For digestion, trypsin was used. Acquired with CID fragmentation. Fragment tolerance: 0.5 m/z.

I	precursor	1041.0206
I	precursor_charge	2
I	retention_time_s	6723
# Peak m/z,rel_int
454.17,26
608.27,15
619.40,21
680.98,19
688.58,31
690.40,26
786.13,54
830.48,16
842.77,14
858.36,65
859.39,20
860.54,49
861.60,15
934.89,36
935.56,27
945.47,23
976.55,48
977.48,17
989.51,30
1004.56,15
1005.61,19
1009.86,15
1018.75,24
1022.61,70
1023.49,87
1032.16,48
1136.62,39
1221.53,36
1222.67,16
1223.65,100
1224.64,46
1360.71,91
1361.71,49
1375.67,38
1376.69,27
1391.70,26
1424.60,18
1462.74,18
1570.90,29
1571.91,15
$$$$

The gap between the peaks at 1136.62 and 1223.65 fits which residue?
A gap of 87.03 fits serine (S), residue mass 87.03.

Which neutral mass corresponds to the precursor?
Computed: 2080.027 Da. Method: (m/z − 1.00728) × 2.

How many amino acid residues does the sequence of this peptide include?
Length: 20 residues.

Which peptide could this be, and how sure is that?
(pyro)-QTPSNPIHSFEGLASQSGIK
Match probability: 99%

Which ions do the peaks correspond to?
b6 at 608.27, y6 at 619.40, y13^2 at 680.98, y7 at 690.40, y15^2 at 786.13, a8 at 830.48, b8 at 858.36, b8 isotope at 859.39, y9 at 860.54, y9 isotope at 861.60, y18^2 at 934.89, b9 at 945.47, y10 at 989.51, p-H2O^2 at 1032.16, y11 at 1136.62, b11 at 1221.53, b11 isotope at 1222.67, y12 at 1223.65, y12 isotope at 1224.64, y13 at 1360.71, y13 isotope at 1361.71, b13 at 1391.70, b14 at 1462.74, y15 at 1570.90, y15 isotope at 1571.91